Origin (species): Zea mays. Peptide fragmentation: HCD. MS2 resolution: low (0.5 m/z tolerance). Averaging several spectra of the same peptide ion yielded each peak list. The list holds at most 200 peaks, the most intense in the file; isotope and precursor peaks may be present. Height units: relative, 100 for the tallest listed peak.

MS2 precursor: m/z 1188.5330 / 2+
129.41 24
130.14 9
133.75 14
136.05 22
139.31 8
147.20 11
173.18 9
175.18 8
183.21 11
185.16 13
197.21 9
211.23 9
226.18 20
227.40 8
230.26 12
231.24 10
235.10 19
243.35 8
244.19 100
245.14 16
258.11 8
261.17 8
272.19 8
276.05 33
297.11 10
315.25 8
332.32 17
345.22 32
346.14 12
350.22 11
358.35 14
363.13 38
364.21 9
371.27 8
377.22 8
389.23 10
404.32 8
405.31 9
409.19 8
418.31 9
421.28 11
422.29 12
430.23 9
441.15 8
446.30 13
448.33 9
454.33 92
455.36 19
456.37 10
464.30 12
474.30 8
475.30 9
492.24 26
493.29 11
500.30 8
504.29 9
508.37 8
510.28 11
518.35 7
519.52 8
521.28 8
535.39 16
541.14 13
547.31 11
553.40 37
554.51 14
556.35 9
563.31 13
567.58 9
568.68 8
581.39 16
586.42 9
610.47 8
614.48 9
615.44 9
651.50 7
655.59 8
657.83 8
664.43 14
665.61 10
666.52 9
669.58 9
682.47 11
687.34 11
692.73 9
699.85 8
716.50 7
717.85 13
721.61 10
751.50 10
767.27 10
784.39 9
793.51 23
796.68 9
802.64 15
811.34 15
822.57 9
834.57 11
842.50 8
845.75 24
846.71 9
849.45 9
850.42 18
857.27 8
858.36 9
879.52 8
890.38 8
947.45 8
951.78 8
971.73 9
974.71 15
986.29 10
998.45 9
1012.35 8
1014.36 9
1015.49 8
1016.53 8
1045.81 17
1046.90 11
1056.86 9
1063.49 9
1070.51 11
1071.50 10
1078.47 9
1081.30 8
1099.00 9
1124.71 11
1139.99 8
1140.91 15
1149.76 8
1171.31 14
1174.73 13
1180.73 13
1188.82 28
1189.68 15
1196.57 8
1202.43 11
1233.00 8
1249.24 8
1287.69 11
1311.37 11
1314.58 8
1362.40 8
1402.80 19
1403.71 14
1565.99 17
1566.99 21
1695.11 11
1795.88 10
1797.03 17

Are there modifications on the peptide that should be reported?
Reportable modification: yes; carbamidomethylation on C1.

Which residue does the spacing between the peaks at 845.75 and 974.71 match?
For a gap of 128.96, the match is glutamate (E), with residue mass 129.04.

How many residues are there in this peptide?
It contains 20 residues.

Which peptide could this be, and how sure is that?
C(cam)DSFATEYDLEAEEYVPIPK 0.99

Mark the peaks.
130.14 (y1-NH3), 136.05 (Imm-Y), 147.20 (y1), 226.18 (y2-H2O), 244.19 (y2), 258.11 (b2-H2O), 276.05 (b2), 345.22 (b3-H2O), 363.13 (b3), 364.21 (b3 isotope), 454.33 (y4), 455.36 (y4 isotope), 492.24 (b4-H2O), 493.29 (b4-H2O isotope), 510.28 (b4), 535.39 (y5-H2O), 553.40 (y5), 554.51 (y5 isotope), 563.31 (b5-H2O), 581.39 (b5), 664.43 (b6-H2O), 682.47 (b6), 716.50 (y6), 793.51 (b7-H2O), 811.34 (b7), 845.75 (y7), 846.71 (y7 isotope), 974.71 (y8), 1045.81 (y9), 1046.90 (y9 isotope), 1174.73 (y10), 1202.43 (b10), 1287.69 (y11), 1314.58 (b11-NH3), 1402.80 (y12), 1403.71 (y12 isotope), 1565.99 (y13), 1566.99 (y13 isotope), 1795.88 (y15)

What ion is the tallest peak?
What appears at m/z 244.19 is y2, namely the last 2 residues (PK), charge 1+.

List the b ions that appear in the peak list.
b2, b3, b4, b5, b6, b7 and b10.

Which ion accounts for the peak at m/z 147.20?
What appears at m/z 147.20 is y1, namely the last residue (K), charge 1+.